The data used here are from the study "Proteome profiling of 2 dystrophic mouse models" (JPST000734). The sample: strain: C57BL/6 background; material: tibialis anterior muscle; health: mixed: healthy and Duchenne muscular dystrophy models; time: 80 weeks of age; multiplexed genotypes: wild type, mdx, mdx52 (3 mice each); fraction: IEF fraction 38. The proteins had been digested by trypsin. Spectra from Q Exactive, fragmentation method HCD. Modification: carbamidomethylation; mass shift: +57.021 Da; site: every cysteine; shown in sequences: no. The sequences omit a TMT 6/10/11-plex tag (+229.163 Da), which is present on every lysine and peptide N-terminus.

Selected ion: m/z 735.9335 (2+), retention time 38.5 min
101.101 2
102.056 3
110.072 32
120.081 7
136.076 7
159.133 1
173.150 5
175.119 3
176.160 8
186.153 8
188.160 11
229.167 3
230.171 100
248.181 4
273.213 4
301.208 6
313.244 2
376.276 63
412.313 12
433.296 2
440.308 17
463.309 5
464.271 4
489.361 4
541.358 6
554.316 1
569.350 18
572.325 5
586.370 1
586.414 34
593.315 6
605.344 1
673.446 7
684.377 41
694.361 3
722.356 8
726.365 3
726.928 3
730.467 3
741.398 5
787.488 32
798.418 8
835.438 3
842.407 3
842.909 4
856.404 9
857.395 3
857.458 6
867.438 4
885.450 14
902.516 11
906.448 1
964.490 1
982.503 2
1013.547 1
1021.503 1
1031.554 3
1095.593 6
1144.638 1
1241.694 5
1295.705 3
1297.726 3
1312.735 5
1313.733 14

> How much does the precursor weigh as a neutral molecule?
From (m/z − 1.00728) × 2 we get 1469.852 Da.

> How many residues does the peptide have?
10 amino acid residues.

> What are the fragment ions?
376.276 = y1 +K | 489.361 = y2 +I | 586.414 = y3 +P | 673.446 = y4 +S | 730.467 = y5 +G | 787.488 = y6 +G | 902.516 = y7 +D | 1031.554 = y8 +E | 1144.638 = y9 +L | 440.308 = b2 +PL | 569.350 = b3 +E | 684.377 = b4 +D | 741.398 = b5 +G | 798.418 = b6 +G | 885.450 = b7 +S | 982.503 = b8 +P | 1095.593 = b9 +I | 1013.547 = y8-H2O | 867.438 = b7-H2O | 964.490 = b8-H2O | 412.313 = a2 | 541.358 = a3 | 857.458 = a7 | 726.928 = precursor-H2O^2+ | 102.056 = E immonium | 230.171 = cleaved tag

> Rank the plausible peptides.
PLEDGGSPIK (prob. 99%)

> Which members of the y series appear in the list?
y1, y2, y3, y4, y5, y6, y7, y8 and y9.

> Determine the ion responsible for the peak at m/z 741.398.
Assignment for m/z 741.398: b5, i.e. the first 5 residues (PLEDG), charge 1+.

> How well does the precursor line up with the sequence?
Compared with the calculated m/z (735.9320), the error amounts to +2.0 ppm.